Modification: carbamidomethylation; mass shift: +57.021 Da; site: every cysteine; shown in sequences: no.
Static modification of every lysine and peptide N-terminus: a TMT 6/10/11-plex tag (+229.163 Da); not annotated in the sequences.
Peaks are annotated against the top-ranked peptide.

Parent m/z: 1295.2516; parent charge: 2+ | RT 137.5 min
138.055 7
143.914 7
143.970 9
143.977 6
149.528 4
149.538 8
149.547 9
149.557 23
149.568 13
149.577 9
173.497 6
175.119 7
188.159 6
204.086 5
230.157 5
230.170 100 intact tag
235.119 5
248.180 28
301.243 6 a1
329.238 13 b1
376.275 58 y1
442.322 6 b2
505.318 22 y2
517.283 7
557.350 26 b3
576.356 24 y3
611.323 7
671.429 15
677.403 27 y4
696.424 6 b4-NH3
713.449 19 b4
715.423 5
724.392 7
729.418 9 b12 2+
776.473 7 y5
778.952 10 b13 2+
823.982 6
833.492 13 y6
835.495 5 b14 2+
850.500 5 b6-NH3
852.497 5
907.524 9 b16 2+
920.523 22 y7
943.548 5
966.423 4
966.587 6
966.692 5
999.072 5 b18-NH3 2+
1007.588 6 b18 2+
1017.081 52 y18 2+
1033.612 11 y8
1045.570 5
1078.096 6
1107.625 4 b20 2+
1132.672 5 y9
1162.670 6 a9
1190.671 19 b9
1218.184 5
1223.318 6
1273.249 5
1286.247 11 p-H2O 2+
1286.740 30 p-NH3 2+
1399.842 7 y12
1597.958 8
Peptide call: VLDRPGPPEGPIVISGVTAEK 99%
Modified residues: only the fixed ones
Molecular formula: C111[13C]8H199N27[15N]2O34
Intensity explained: 67%
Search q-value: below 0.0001
Precursor neutral mass: 2588.489 Da

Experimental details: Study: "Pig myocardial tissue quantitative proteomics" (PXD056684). Sample species: Sus scrofa domesticus. Recorded for this sample: strain: Large White; material: myocardial tissue. Digestion: trypsin. Mass spectrometer: Orbitrap Fusion. Fragmentation method: HCD.